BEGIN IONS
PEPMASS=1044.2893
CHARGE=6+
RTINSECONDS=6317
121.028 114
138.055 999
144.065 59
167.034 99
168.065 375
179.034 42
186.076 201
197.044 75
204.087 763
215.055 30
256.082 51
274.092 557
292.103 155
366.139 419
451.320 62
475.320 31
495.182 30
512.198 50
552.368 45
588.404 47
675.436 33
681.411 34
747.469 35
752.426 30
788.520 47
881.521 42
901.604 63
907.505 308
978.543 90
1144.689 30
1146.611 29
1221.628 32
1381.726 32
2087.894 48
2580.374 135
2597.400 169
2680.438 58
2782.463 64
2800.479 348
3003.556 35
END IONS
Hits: {"[+304.2071]-AVISLLN[+3663.2856]ETMNEAPEETK[+304.2071]": "90%"}
Formula: C240[13C]14H417N33[15N]4O139S
Monoisotopic mass: 6259.6771 Da
Precursor mass error: +2.4 ppm
Intensity explained: 84%
Bond coverage: 12 of 17
Precursor neutral mass: 6259.692 Da
Annotated peaks:
- y1, 451.320
- y2, 552.368
- y3, 681.411
- y5, 907.505
- y6, 978.543
- y8, 1221.628
- b2, 475.320
- b3, 588.404
- b4, 675.436
- b5, 788.520
- b6, 901.604
- b8, 1144.689
- HexNAc fragment, 138.055
- HexNAc fragment, 144.065
- HexNAc-2H2O, 168.065
- HexNAc-H2O, 186.076
- HexNAc, 204.087
- NeuAc-H2O, 274.092
- NeuAc, 292.103
- HexHexNAc, 366.139
- HexHexNAcFuc, 512.198
- Y0, 2597.400
- Y1, 2800.479
- Y2, 3003.556

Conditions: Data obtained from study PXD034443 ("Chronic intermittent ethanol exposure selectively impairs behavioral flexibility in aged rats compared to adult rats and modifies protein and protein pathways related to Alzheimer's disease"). Sample organism: Rattus norvegicus. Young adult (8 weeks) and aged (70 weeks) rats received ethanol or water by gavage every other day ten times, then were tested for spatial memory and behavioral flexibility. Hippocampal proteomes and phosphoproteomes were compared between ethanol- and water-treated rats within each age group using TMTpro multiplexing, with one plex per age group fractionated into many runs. Recorded for this sample: material: hippocampus; time: aged (70 weeks old at start); tmt mix: ethanol gavage and water gavage rats; fraction: 18. The peptides come from proteins digested with trypsin. For these measurements the instrument was Q Exactive HF.